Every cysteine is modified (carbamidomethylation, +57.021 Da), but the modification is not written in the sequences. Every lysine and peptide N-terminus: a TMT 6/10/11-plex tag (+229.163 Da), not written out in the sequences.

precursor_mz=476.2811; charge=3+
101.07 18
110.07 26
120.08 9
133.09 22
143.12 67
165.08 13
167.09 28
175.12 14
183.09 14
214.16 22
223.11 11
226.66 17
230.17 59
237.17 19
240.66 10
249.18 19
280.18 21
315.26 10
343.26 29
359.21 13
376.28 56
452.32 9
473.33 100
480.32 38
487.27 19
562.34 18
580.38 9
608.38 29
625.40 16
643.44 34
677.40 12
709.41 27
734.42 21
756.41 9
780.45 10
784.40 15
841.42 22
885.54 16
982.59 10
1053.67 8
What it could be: unassigned

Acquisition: The sample was taken from Cupriavidus necator H16. Recorded for this sample: strain: H16; material: cells. The digest was prepared with trypsin. Instrument for these spectra: Q Exactive. Fragment m/z values are singly charged equivalents where a charge could be assigned, and as recorded otherwise.